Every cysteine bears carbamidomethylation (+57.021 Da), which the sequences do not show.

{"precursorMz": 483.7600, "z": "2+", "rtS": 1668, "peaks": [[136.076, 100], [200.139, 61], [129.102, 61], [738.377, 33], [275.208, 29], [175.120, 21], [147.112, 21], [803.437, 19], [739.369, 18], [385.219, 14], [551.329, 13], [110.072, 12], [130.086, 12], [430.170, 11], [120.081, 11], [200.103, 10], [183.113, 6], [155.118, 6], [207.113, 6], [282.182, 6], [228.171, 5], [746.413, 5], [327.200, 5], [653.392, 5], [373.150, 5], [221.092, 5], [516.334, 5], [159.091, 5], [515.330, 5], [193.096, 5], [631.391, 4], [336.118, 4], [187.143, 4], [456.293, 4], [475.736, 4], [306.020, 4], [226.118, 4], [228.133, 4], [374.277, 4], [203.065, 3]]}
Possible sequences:
  YGDAWVKK | 90%
Mods: none; Elemental formula: C46H67N11O12; Precursor mass error: +8.7 ppm; Explained intensity: 52%; Bond coverage: 6 of 7; Organism: Homo sapiens
Marked peaks:
129.102 → y1-H2O
130.086 → y1-NH3
136.076 → immonium Y
147.112 → y1
159.091 → immonium W
193.096 → a2
221.092 → b2
275.208 → y2
336.118 → b3
373.150 → int DAW
374.277 → y3
430.170 → int GDAW
631.391 → y5
746.413 → y6
803.437 → y7

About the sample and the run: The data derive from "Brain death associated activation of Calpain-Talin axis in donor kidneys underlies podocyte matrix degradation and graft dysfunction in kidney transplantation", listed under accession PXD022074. In terms of species, the sample is from Homo sapiens. Recorded for this sample: run type: fraction series; material: kidney cortex biopsy, pooled; fraction: gel slice 10. Peptides were generated by digestion with trypsin. Measured on Q Exactive HF.